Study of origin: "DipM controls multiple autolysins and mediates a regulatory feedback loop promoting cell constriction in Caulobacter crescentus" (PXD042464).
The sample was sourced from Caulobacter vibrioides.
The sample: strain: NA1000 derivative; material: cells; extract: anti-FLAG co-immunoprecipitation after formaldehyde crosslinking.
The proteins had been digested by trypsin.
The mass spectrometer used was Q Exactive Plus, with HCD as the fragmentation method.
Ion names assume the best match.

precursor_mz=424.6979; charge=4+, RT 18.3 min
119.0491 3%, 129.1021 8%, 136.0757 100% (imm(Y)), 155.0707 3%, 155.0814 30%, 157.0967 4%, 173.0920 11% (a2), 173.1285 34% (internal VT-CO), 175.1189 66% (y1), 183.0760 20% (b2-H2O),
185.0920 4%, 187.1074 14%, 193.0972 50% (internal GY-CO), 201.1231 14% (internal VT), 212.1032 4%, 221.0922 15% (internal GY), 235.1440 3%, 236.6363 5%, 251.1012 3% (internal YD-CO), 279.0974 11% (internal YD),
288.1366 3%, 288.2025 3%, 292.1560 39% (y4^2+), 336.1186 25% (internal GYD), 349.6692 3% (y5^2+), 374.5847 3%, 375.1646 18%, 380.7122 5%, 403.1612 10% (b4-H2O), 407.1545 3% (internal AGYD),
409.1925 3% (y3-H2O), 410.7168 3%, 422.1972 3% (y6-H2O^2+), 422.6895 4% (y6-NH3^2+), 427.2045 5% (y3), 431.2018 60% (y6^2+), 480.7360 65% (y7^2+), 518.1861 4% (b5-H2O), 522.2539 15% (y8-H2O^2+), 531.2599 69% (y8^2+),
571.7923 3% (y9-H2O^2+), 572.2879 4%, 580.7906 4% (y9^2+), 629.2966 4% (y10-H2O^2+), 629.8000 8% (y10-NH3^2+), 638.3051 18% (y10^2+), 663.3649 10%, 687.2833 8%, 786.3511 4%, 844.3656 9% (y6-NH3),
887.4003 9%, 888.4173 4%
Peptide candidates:
1. EAGYDVTVYDRHDR [0.99]
Modified residues: none | Formula: C72H106N22O26 | Monoisotopic mass: 1694.7649 Da | Precursor neutral mass: 1694.762 Da | Residues the ladder does not order: E1-Y4, H12-D13